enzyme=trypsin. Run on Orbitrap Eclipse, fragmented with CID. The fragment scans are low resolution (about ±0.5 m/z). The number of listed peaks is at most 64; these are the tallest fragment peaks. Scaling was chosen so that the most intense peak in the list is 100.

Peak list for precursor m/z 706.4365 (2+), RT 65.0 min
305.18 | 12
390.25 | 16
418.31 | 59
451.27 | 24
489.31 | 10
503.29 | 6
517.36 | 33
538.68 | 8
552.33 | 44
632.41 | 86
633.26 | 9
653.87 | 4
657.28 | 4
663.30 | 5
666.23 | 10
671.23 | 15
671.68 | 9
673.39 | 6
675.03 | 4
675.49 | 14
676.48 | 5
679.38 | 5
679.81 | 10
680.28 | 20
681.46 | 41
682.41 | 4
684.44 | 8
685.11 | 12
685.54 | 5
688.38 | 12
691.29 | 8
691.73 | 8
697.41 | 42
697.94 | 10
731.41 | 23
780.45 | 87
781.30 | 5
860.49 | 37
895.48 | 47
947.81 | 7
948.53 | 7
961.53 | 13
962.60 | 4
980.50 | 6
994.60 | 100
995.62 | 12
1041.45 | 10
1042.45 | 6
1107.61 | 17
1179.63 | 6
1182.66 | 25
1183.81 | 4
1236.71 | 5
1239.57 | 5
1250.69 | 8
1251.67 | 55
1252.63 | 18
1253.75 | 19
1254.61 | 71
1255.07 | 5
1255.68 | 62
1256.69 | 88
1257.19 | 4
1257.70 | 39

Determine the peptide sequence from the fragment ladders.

The precursor appears at m/z 706.4365 with charge 2+; its neutral mass is 1410.858 Da.

From the C-terminus, the y series, with water plus one proton (19.018) as its origin:
y1 451.27: +432.25 = K(+304.21)
y2 552.33: +101.06 = T
y3 681.46: +129.13 = E
y4 780.45: +98.99 = V
y5 895.48: +115.03 = D
y6 994.60: +99.12 = V
Delta mass, final y ion to intact peptide (MH+): 417.27 = L/I with the terminal +304.21

Starting from a proton (1.007), the b series reads from the N-terminus:
b1 418.31: +417.30 = L/I with the terminal +304.21
b2 517.36: +99.05 = V
b3 632.41: +115.05 = D
b4 731.41: +99.00 = V
b5 860.49: +129.08 = E
b6 961.53: +101.04 = T
Difference between MH+ less water and the last b ion: 432.33 = K(+304.21)

The spectrum matches (+304.21)-IVDVETK(+304.21), whose calculated mass is 1410.858 Da. The ladders do not distinguish L from I.

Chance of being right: 99%
What each peak is: 451.27 is y1, 552.33 is y2, 681.46 is y3, 780.45 is y4, 895.48 is y5, 994.60 is y6, 418.31 is b1, 517.36 is b2, 632.41 is b3, 731.41 is b4, 860.49 is b5, 961.53 is b6, 663.30 is y3-H2O, 390.25 is a1, 489.31 is a2, 697.41 is precursor-H2O²⁺, 633.26 is b3+i, 682.41 is y3+i, 781.30 is y4+i, 962.60 is b6+i, 995.62 is y6+i